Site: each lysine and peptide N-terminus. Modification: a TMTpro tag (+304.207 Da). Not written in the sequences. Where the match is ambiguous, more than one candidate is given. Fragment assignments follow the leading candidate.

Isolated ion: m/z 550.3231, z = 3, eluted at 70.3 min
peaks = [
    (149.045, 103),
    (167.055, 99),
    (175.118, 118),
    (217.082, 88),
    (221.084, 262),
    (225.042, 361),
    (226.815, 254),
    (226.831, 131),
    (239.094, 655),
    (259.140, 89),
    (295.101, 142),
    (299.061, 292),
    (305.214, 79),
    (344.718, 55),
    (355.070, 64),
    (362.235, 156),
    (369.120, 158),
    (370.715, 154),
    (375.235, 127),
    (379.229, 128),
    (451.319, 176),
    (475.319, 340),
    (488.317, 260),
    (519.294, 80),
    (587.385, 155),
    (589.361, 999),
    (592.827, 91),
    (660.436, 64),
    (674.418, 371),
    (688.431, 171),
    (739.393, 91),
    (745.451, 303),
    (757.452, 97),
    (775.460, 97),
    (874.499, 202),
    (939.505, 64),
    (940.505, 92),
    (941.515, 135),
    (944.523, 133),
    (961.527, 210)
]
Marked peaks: 175.118: y1; 217.082: SE internal; 259.140: y2-NH3; 305.214: intact tag; 362.235: b1; 375.235: y3; 475.319: b2; 488.317: y4; 587.385: y5; 589.361: b3; 660.436: a4; 674.418: y6; 688.431: b4; 745.451: y7; 757.452: b5-H2O; 775.460: b5; 874.499: y8; 961.527: y9
Proposed sequence: GLNVSEASVLVTR
Match confidence: almost certain
Modifications: only the fixed ones
Formula: C65[13C]7H126N18[15N]2O23
Calculated monoisotopic mass: 1647.9480 Da
Mass error: -0.3 ppm
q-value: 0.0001

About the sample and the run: Proteins were cut into peptides with trypsin. Instrument of acquisition: Orbitrap Fusion Lumos.